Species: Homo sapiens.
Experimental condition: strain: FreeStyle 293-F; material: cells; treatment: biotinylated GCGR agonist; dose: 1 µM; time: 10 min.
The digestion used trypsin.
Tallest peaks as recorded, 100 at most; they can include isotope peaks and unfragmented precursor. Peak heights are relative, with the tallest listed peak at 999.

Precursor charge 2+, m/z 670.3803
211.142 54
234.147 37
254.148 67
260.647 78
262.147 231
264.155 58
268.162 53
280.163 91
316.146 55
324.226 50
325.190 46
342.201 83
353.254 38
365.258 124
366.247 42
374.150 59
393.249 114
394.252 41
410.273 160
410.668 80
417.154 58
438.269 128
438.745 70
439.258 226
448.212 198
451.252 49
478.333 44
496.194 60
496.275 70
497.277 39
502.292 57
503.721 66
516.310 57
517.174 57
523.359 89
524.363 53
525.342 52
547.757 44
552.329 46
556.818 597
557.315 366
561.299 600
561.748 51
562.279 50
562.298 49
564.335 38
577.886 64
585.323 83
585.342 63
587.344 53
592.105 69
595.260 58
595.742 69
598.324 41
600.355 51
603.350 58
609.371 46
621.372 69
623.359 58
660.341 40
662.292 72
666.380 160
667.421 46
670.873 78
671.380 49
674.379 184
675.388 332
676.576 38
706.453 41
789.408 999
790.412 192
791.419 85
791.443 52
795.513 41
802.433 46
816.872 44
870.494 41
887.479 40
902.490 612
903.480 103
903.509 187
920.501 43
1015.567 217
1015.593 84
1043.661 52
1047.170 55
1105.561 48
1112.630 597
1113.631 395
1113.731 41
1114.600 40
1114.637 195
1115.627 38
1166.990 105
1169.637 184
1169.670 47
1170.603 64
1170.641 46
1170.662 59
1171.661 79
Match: (cam)-LGPLLDILADSR - 0.90
Calculated monoisotopic mass: 1338.7507 Da
Precursor mass error: -3.5 ppm
Explained intensity: 57%
Cleavages seen: 9 of 11
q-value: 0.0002
Protein: Mannosyl-oligosaccharide glucosidase (MOGS, Q13724)
Position in protein: 709-720
Order taken from the database: A9-D10, S11-R12
Annotated peaks: 789.41 -> y7+; 902.49 -> y8+; 561.30 -> y5+; 556.82 -> y10++; 1112.63 -> y10+; 1113.63 -> y10+ M+1; 557.32 -> y10++ M+1; 262.15 -> y2+; 1015.57 -> y9+; 448.21 -> y4+; 1114.64 -> y10+ M+2; 790.41 -> y7+ M+1; 674.38 -> y6+; 1169.64 -> y11+; 410.27 -> a4+; 666.38 -> b6+; 438.27 -> b4+; 791.42 -> y7+ M+2; 342.20 -> int LLD; 585.32 -> y11++; 211.14 -> int PL; 268.16 -> int GPL; 324.23 -> int PLL; 562.30 -> y5+ M+1; 325.19 -> b3+; 1170.64 -> y11+ M+1